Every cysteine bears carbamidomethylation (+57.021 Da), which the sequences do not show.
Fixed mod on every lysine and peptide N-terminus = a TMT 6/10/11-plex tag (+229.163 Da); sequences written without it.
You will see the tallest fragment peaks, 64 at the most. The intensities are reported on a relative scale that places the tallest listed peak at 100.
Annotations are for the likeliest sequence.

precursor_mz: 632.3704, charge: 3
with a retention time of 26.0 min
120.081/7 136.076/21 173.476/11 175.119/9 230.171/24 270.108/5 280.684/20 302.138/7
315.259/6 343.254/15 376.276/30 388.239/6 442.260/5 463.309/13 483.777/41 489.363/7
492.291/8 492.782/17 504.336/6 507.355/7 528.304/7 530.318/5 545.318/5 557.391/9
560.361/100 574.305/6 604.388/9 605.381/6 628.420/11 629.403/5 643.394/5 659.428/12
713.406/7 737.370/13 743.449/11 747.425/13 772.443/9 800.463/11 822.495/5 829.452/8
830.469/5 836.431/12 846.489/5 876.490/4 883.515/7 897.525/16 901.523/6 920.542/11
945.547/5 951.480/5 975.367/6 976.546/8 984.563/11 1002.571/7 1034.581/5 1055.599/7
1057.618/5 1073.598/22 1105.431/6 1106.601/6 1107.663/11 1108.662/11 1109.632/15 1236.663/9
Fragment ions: y3 at 560.361, y1 at 376.276, intact tag at 230.171, b9 at 1073.598, imm Y at 136.076, y3++ at 280.684, b1 at 343.254, y2 at 463.309, y4 at 659.428, b4 at 628.420, b5 at 743.449, b6 at 800.463, b8-H2O at 984.563, b3 at 557.391, b10 at 1236.663, b7-H2O at 883.515, b8 at 1002.571, b9-H2O at 1055.599, a1 at 315.259, b7 at 901.523, y5 at 822.495, y6-NH3 at 876.490
First choice: LTLADGTTAYVPSK, 99%
PTMs: only the fixed ones | Molecular formula: C80[13C]8H145N17[15N]2O26 | Explained intensity: 50% | Backbone bonds with an ion: 12 of 13 | Neutral mass: 1894.089 Da | Peptide ends: one end was not made by the enzyme

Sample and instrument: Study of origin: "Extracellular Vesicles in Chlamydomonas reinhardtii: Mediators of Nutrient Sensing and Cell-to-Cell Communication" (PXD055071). Organism(s): Chlamydomonas reinhardtii. The digest was prepared with trypsin. MS/MS on Orbitrap Fusion, fragmentation by HCD.